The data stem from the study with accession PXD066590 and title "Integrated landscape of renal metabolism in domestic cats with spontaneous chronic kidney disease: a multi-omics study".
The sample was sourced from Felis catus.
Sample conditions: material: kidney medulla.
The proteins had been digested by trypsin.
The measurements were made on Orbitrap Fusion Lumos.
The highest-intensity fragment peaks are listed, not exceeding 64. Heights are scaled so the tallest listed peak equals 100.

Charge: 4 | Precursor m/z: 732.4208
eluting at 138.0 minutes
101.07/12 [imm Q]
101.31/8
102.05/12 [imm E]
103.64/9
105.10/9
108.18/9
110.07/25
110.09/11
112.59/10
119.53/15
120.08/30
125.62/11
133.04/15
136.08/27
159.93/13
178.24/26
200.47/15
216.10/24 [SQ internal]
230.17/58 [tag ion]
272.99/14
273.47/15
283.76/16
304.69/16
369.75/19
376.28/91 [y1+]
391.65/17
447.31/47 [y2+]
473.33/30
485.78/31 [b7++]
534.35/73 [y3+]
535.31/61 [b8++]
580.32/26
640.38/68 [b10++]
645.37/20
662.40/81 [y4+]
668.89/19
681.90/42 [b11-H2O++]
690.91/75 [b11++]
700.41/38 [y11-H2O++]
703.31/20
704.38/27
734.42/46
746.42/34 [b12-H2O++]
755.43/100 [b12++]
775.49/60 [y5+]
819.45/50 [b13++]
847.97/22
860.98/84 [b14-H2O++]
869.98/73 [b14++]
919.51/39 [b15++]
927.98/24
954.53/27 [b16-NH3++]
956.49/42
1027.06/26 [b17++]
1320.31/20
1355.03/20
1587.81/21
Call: [+229.1629]-VALRGEDVPLTEQTVSQVLQSAK[+229.1629], almost certain
Chemical formula: C122[13C]8H222N32[15N]2O41; Calculated mass: 2925.6541 Da; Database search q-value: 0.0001; Protein's organism: Felis catus; Observed mass: 2925.654 Da